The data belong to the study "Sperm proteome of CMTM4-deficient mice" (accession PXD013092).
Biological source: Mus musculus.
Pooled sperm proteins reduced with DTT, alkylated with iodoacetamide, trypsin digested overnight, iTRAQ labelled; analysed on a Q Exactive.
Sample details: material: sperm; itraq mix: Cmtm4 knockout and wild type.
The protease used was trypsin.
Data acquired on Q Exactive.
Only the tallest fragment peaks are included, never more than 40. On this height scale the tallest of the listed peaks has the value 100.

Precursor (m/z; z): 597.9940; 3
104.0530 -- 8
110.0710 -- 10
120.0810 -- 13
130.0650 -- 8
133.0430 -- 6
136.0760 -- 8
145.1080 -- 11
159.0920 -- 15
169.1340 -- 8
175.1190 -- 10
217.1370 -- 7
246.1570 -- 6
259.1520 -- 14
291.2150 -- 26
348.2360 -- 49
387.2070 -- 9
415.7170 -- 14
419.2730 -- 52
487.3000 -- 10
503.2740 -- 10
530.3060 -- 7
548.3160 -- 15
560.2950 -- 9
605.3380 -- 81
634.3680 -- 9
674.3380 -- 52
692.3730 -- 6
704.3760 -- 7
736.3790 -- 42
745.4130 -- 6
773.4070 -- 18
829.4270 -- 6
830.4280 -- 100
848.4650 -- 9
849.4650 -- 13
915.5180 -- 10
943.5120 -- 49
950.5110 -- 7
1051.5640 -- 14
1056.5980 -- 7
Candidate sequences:
1) (itraq4)-NPFGNVGLLMGEAGK(itraq4), 99%
Mods: an iTRAQ 4-plex tag on the N-terminus and an iTRAQ 4-plex tag on K15
Formula: C74[13C]6H130N20[15N]2O22S
Calculated monoisotopic mass: 1790.9593 Da
Precursor mass error: +0.5 ppm
Intensity explained: 78%
Bonds covered: 13 of 14
Protein: Very long-chain specific acyl-CoA dehydrogenase, mitochondrial (Acadvl, P50544)
Protein positions: 494-508
Species: Mus musculus
Precursor neutral mass: 1790.960 Da
Residues whose order the peaks leave open: P2-F3
Annotated peaks: 291.2150 y(1)+ | 348.2360 y(2)+ | 419.2730 y(3)+ | 548.3160 y(4)+ | 605.3380 y(5)+ | 736.3790 y(6)+ | 849.4650 y(7)+ | 259.1520 b(1)+ | 503.2740 b(3)+ | 560.2950 b(4)+ | 674.3380 b(5)+ | 773.4070 b(6)+ | 830.4280 b(7)+ | 943.5120 b(8)+ | 1056.5980 b(9)+ | 530.3060 y(4)-H2O+ | 745.4130 a(6)+ | 915.5180 a(8)+ | 104.0530 M immonium | 120.0810 F immonium | 145.1080 intact tag